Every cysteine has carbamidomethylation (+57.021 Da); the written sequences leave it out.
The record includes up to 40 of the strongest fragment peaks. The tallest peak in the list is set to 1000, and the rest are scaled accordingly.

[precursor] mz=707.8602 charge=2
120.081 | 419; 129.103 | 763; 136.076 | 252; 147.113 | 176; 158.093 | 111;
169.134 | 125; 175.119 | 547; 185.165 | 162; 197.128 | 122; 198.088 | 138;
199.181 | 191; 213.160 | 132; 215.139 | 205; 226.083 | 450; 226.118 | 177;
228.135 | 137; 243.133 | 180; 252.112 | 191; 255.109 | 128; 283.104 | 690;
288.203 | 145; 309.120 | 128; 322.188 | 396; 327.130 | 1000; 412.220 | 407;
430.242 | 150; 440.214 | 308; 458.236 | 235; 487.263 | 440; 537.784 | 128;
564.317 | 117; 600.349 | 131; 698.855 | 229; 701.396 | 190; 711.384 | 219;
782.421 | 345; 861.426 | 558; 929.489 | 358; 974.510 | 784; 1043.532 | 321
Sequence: QDKNFAFLEFR (confidence 99%)
Mods: none
Formula: C66H95N17O18
Cleavages seen: 7 of 10
Species: Homo sapiens
Cleavage: one end was not made by the enzyme
Residues the ladder does not order: Q1-K3, L8-E9
Peak labels: {"y1": 175.12, "b2-H2O": 226.08, "imm F": 120.08, "y2": 322.19, "y7": 929.49, "y6": 782.42, "y8": 1043.53, "parent-H2O(2+)": 698.86, "y5": 711.38, "y4": 564.32, "y1-NH3": 158.09}

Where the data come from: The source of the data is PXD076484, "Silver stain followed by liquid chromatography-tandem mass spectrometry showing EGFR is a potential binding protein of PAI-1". Taxonomy: Homo sapiens. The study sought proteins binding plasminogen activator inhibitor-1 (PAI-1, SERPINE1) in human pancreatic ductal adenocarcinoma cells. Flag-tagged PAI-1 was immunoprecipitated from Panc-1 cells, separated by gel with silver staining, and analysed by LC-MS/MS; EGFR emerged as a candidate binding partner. The sample: strain: Panc-1; material: pancreatic ductal adenocarcinoma cells; treatment: pull-down with bait Flag-PAI-1; extract: anti-Flag immunoprecipitate. For digestion, trypsin was used. MS2 spectra: HCD, acquired on Q Exactive Plus.